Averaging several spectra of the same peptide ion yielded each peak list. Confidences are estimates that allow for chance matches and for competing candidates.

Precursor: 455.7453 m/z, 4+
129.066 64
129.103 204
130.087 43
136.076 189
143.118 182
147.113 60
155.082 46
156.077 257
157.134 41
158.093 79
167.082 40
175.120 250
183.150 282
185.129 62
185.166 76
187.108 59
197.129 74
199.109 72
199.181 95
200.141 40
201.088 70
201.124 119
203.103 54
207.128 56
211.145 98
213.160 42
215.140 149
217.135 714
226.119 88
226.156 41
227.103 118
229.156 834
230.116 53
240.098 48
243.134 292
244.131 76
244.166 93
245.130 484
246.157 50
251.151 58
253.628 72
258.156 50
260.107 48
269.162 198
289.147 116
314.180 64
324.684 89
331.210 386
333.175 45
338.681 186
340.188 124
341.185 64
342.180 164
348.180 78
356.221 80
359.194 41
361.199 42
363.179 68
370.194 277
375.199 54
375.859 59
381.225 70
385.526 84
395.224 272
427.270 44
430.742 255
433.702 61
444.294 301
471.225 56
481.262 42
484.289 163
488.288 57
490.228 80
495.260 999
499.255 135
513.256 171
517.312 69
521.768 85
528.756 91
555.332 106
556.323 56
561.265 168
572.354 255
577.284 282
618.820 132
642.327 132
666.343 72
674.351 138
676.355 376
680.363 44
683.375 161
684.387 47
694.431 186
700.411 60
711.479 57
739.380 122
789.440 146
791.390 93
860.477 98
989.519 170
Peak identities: 175.12: y(1) +R | 331.21: y(3) +GV | 444.29: y(4) +L | 572.35: y(5) +Q | 700.41: y(6) +Q | 253.63: b(4)^2+ | 577.28: b(5) +A | 289.15: b(5)^2+ | 676.36: b(6) +V | 338.68: b(6)^2+ | 789.44: b(7) +I | 395.22: b(7)^2+ | 860.48: b(8) +A | 430.74: b(8)^2+ | 989.52: b(9) +E | 495.26: b(9)^2+ | 158.09: y(1)-NH3 | 314.18: y(3)-NH3 | 427.27: y(4)-NH3 | 555.33: y(5)-NH3 | 187.11: b(3)-H2O^2+
Candidate peptides:
1. PRHDAVIAEMQQLGVR, probability 0.99
Modifications: none | Theoretical neutral mass: 1818.9523 Da | Intensity explained: 33% | Backbone bonds with an ion: 11 of 15

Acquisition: Material from Escherichia coli was analysed. The spectra were recorded with HCD fragmentation.